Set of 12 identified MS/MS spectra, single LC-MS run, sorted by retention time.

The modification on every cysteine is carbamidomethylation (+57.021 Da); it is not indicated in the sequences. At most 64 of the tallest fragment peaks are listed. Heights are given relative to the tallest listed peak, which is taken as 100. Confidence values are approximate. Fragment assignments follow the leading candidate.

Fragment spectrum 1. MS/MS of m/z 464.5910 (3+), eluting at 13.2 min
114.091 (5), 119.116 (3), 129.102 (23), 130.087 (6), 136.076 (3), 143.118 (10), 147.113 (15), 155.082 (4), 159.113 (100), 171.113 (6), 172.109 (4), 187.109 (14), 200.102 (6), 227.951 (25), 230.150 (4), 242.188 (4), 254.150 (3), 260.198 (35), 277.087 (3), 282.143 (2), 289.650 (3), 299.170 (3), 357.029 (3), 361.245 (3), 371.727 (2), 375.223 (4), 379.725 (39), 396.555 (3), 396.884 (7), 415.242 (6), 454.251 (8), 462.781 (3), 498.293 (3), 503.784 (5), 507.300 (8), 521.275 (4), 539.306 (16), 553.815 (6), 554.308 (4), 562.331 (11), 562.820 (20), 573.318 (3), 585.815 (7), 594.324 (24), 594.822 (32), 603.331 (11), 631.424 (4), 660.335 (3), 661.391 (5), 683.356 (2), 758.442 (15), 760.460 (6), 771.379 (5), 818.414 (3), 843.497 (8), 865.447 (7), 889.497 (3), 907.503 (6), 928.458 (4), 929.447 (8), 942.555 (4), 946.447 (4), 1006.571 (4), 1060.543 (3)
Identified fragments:
m/z 129.102: y1-H2O+
m/z 130.087: y1-NH3+
m/z 143.118: int. AV-CO
m/z 147.113: y1+
m/z 159.113: a2+
m/z 171.113: int. AV
m/z 172.109: int. QA-CO
m/z 187.109: b2+
m/z 200.102: int. QA
m/z 242.188: y2-H2O+
m/z 260.198: y2+
m/z 277.087: int. M(ox)E
m/z 299.170: int. VQA
m/z 371.727: y6-H2O++
m/z 375.223: y3+
m/z 454.251: y7++
m/z 503.784: y8++
m/z 539.306: y9++
m/z 594.324: y10-H2O++
m/z 594.822: y10-NH3++
m/z 603.331: y10++
m/z 631.424: y5+
m/z 760.460: y6+
m/z 843.497: y7-CH4SO+
m/z 889.497: y7-H2O+
m/z 907.503: y7+
m/z 1006.571: y8+
Best candidate: SVQAVM(ox)EKKDLK
Confidence: 0.99

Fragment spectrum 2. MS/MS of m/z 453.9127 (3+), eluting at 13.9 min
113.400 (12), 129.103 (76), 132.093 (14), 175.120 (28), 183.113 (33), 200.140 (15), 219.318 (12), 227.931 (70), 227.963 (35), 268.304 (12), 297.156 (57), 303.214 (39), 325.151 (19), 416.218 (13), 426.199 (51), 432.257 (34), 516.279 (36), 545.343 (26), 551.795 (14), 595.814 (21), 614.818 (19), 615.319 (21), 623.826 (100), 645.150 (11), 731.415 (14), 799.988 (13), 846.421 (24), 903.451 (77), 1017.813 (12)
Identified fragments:
m/z 175.120: y1+
m/z 200.140: int. AK
m/z 303.214: y2+
m/z 416.218: y12+++
m/z 432.257: y3+
m/z 516.279: y9++
m/z 545.343: y4+
m/z 551.795: y10++
m/z 614.818: y12-H2O++
m/z 615.319: y12-NH3++
m/z 623.826: y12++
m/z 731.415: y6+
m/z 846.421: y7+
m/z 903.451: y8+
Best candidate: IGSAKGDDALEKR
Confidence: 0.99

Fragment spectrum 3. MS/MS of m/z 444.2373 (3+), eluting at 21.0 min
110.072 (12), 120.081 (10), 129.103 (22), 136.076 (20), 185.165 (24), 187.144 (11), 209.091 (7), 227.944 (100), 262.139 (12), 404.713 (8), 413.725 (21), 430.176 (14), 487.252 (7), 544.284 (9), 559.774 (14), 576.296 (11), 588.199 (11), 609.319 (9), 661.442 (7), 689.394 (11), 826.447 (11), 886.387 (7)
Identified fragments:
m/z 110.072: immonium H
m/z 129.103: y1-H2O+
m/z 136.076: immonium Y
m/z 185.165: a2+
m/z 262.139: y2+
m/z 404.713: y7-H2O++
m/z 413.725: b7++
m/z 487.252: b4-H2O+
m/z 559.774: y9++
m/z 576.296: y5+
m/z 609.319: y10++
m/z 689.394: y6+
m/z 826.447: b7+
Best candidate: LVYEHLAKDDK
Confidence: 0.99

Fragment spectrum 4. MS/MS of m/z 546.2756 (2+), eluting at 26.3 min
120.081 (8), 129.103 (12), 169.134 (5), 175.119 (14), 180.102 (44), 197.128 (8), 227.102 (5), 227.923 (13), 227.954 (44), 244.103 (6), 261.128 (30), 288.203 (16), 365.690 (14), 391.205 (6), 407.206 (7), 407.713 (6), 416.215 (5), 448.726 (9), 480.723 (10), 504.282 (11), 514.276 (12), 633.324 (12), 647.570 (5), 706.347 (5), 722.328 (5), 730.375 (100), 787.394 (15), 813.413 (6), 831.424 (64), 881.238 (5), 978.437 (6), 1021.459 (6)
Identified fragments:
m/z 175.119: y1+
m/z 197.128: b2-CH4SO+
m/z 227.102: int. PE
m/z 261.128: b2+
m/z 288.203: y2+
m/z 365.690: y6++
m/z 407.206: y7-H2O++
m/z 416.215: y7++
m/z 480.723: y8-H2O++
m/z 504.282: y4+
m/z 514.276: precursor-CH4SO++
m/z 633.324: y5+
m/z 730.375: y6+
m/z 813.413: y7-H2O+
m/z 831.424: y7+
Best candidate: LM(ox)TPESEIR
Confidence: 0.99

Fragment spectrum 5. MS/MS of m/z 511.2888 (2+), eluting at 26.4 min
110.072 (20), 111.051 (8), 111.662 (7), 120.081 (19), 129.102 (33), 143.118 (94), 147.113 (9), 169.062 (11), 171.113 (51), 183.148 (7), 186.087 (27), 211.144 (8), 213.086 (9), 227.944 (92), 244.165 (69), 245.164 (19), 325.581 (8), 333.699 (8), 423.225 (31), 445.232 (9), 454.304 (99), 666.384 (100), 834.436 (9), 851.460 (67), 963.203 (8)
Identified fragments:
m/z 129.102: y1-H2O+
m/z 143.118: a2+
m/z 147.113: y1+
m/z 171.113: b2+
m/z 183.148: int. PL-CO
m/z 186.087: int. GQ
m/z 211.144: int. PL
m/z 213.086: int. PD
m/z 244.165: y2+
m/z 333.699: y6++
m/z 423.225: int. PDPL
m/z 454.304: y4+
m/z 666.384: y6+
m/z 834.436: y8-NH3+
m/z 851.460: y8+
Best candidate: AVGQPDPLPK
Confidence: 0.99

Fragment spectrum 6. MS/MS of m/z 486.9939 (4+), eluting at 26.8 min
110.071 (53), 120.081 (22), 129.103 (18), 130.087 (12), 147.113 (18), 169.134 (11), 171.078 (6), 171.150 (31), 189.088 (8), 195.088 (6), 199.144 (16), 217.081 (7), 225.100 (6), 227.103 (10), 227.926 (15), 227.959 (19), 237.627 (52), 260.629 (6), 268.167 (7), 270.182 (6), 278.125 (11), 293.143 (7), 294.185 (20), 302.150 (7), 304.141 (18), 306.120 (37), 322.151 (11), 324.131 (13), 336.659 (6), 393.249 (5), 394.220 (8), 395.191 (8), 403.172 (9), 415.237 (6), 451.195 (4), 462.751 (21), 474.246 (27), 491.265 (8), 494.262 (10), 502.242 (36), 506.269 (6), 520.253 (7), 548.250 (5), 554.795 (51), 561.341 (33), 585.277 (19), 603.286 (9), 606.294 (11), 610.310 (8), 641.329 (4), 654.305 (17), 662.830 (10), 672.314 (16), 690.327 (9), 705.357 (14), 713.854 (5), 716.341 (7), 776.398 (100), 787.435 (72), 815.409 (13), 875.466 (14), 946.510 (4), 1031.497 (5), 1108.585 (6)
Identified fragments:
m/z 110.071: immonium H
m/z 120.081: immonium F
m/z 129.103: y1-H2O+
m/z 130.087: y1-NH3+
m/z 147.113: y1+
m/z 171.078: int. TS-H2O
m/z 189.088: int. TS
m/z 195.088: int. GH
m/z 217.081: int. SE
m/z 225.100: int. SH
m/z 227.103: int. EP
m/z 260.629: b5++
m/z 268.167: int. PAV
m/z 294.185: y2+
m/z 302.150: b6-H2O++
m/z 304.141: int. PSH-H2O
m/z 306.120: b3-H2O+
m/z 322.151: int. PSH
m/z 324.131: b3+
m/z 393.249: y3+
m/z 394.220: y7++
m/z 395.191: int. PEPA
m/z 403.172: b4-H2O+
m/z 415.237: int. PAVF
m/z 451.195: int. EPSH
m/z 462.751: y8++
m/z 494.262: int. PEPAV
m/z 502.242: b5-H2O+
m/z 506.269: y9++
m/z 520.253: b5+
m/z 548.250: int. PSHPE
m/z 554.795: y10++
m/z 561.341: y5+
m/z 603.286: b6-H2O+
m/z 610.310: y11-H2O++
m/z 641.329: int. PEPAVF
m/z 662.830: y12++
m/z 690.327: b7-H2O+
m/z 787.435: y7+
m/z 1108.585: y10+
Best candidate: EGHPVTSEPSHPEPAVFK
Confidence: 0.99

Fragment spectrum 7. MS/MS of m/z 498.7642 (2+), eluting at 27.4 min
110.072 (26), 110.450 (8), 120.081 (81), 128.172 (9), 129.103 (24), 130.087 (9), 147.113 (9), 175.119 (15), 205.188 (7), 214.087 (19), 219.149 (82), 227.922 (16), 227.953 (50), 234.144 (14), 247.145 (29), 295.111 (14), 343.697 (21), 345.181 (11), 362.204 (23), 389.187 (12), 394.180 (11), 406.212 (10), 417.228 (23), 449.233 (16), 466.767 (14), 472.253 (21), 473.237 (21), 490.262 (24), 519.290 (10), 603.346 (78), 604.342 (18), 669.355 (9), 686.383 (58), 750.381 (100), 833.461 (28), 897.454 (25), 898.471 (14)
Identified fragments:
m/z 120.081: immonium F
m/z 129.103: y1-H2O+
m/z 130.087: y1-NH3+
m/z 147.113: y1+
m/z 219.149: a2+
m/z 234.144: y2+
m/z 247.145: b2+
m/z 295.111: int. FM(ox)
m/z 362.204: y3+
m/z 389.187: int. M(ox)LQ
m/z 394.180: b3+
m/z 417.228: y7-CH4SO++
m/z 449.233: y7++
m/z 466.767: precursor-CH4SO++
m/z 472.253: y4-H2O+
m/z 473.237: y4-NH3+
m/z 490.262: y4+
m/z 603.346: y5+
m/z 686.383: y6-CH4SO+
m/z 750.381: y6+
m/z 897.454: y7+
Best candidate: VFM(ox)LQQSK
Confidence: 0.99

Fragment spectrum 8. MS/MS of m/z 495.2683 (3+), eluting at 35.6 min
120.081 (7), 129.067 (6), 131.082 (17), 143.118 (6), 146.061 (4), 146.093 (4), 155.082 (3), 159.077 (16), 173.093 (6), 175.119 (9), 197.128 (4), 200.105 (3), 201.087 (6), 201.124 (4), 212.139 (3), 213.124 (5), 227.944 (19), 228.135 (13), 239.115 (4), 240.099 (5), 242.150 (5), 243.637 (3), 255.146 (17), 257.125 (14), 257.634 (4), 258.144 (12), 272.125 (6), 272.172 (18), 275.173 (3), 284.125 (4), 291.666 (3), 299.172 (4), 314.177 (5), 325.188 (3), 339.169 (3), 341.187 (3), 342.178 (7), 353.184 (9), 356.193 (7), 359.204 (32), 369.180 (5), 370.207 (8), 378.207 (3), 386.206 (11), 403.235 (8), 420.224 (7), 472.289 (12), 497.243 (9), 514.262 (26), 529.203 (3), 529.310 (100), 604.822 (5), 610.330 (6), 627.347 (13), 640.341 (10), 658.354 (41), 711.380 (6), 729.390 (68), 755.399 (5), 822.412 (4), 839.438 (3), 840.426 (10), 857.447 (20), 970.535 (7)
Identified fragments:
m/z 131.082: a2+
m/z 159.077: b2+
m/z 173.093: int. AE-CO
m/z 175.119: y1+
m/z 200.105: int. QA
m/z 201.087: int. AE
m/z 201.124: int. LS
m/z 228.135: y4-NH3++
m/z 242.150: int. QL
m/z 255.146: y2-NH3+
m/z 257.125: int. QQ
m/z 258.144: b3+
m/z 272.172: y2+
m/z 299.172: int. AVQ
m/z 342.178: y3-NH3+
m/z 356.193: y7-H2O++
m/z 359.204: y3+
m/z 369.180: b4-NH3+
m/z 370.207: int. QQL
m/z 386.206: b4+
m/z 420.224: y8-H2O++
m/z 472.289: y4+
m/z 514.262: b5+
m/z 529.310: y5+
m/z 604.822: y11-H2O++
m/z 627.347: b6+
m/z 640.341: y6-H2O+
m/z 658.354: y6+
m/z 711.380: y7-H2O+
m/z 729.390: y7+
m/z 755.399: b7+
m/z 839.438: y8-H2O+
m/z 840.426: y8-NH3+
m/z 857.447: y8+
m/z 970.535: y9+
Best candidate: SAVQQLQAEGLSPR
Confidence: 0.99

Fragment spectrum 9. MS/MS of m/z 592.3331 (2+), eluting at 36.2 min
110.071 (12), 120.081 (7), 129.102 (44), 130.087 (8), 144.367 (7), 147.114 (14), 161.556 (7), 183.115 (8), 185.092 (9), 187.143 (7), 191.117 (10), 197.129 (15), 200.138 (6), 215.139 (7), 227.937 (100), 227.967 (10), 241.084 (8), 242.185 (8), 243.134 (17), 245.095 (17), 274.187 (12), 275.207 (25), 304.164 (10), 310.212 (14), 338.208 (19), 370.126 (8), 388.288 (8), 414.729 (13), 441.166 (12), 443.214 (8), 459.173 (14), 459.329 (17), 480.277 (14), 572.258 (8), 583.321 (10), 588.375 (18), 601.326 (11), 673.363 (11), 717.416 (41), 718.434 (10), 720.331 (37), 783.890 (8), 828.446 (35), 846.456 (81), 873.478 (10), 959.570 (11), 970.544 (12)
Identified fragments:
m/z 129.102: y1-H2O+
m/z 130.087: y1-NH3+
m/z 147.114: y1+
m/z 197.129: a2+
m/z 215.139: int. IE-CO
m/z 242.185: int. IK
m/z 243.134: int. IE
m/z 275.207: y2+
m/z 310.212: a3+
m/z 338.208: b3+
m/z 388.288: y3+
m/z 414.729: y7-H2O++
m/z 443.214: int. EEAI
m/z 459.173: int. EEEA
m/z 459.329: y4+
m/z 480.277: y8++
m/z 583.321: precursor-H2O++
m/z 588.375: y5+
m/z 717.416: y6+
m/z 828.446: y7-H2O+
m/z 846.456: y7+
Best candidate: (pyro)-QLIEEEAIKK
Confidence: 0.99

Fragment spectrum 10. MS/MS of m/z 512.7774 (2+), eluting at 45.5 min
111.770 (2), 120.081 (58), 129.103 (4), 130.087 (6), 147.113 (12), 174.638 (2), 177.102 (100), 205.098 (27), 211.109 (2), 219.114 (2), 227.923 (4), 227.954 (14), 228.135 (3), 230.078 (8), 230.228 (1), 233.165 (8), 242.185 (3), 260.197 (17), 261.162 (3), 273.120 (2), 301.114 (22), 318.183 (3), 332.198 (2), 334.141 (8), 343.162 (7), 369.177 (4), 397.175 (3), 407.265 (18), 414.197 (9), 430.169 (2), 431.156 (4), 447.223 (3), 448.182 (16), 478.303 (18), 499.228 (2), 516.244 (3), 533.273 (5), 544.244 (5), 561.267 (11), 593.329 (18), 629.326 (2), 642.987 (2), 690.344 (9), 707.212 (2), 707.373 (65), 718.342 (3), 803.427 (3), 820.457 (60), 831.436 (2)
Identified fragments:
m/z 120.081: immonium F
m/z 129.103: y1-H2O+
m/z 130.087: y1-NH3+
m/z 147.113: y1+
m/z 177.102: a2+
m/z 205.098: b2+
m/z 219.114: int. AF
m/z 228.135: int. LN
m/z 230.078: int. ND
m/z 233.165: int. FL-CO
m/z 242.185: y2-H2O+
m/z 260.197: y2+
m/z 261.162: int. FL
m/z 301.114: int. NDA
m/z 318.183: b3+
m/z 332.198: int. AFL
m/z 334.141: int. DAF
m/z 343.162: int. LND
m/z 407.265: y3+
m/z 414.197: int. LNDA
m/z 447.223: int. DAFL
m/z 448.182: int. NDAF
m/z 478.303: y4+
m/z 593.329: y5+
m/z 690.344: y6-NH3+
m/z 707.373: y6+
m/z 803.427: y7-NH3+
m/z 820.457: y7+
Best candidate: GFLNDAFLK
Confidence: 0.99

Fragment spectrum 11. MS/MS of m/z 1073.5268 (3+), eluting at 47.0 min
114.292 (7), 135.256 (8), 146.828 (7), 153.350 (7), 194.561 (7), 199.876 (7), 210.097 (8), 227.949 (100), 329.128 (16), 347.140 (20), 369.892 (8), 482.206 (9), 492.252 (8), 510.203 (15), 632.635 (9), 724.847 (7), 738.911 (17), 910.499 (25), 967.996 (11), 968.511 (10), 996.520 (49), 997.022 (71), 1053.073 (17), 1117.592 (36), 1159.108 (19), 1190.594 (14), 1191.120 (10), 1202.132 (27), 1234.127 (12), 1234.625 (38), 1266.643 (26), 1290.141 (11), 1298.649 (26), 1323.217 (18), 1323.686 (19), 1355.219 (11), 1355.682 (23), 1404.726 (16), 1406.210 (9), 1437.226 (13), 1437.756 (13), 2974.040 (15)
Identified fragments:
m/z 329.128: b3-H2O+
m/z 347.140: b3+
m/z 482.206: a4+
m/z 510.203: b4+
m/z 738.911: y13++
m/z 910.499: y16++
m/z 996.520: y18++
m/z 997.022: y18++ isotope
m/z 1053.073: y19++
m/z 1202.132: y22-CH4SO++
m/z 1234.127: y22++
m/z 1266.643: y23-CH4SO++
m/z 1298.649: y23++
Best candidate: MSQYLESM(ox)QIGDTIEFRGPNGLLVYQGR
Confidence: 0.90

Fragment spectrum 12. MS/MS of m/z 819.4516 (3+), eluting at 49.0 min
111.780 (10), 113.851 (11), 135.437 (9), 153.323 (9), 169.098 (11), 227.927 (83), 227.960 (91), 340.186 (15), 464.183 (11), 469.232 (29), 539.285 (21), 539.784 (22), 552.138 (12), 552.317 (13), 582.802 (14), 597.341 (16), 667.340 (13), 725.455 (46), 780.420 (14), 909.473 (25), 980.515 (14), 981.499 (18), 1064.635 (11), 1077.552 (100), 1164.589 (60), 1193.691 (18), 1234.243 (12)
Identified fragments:
m/z 169.098: int. PA
m/z 340.186: int. PLE
m/z 469.232: int. PLEE
m/z 539.285: y9++
m/z 539.784: y9++ isotope
m/z 552.317: y4+
m/z 582.802: y10++
m/z 597.341: b11++
m/z 667.340: y5+
m/z 725.455: b7+
m/z 780.420: y6+
m/z 909.473: y7+
m/z 980.515: y8+
m/z 1064.635: b10+
m/z 1077.552: y9+
m/z 1164.589: y10+
m/z 1193.691: b11+
Best candidate: LKAELGIPLEEVSPAEIDYITR
Confidence: 0.90

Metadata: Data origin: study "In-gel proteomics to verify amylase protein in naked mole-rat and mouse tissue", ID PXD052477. Species in the dataset: Mus musculus and Heterocephalus glaber. Sample conditions: extract: in-gel tryptic digest. Digestion: trypsin. Note that the data were acquired on Orbitrap Exploris 480 with HCD fragmentation.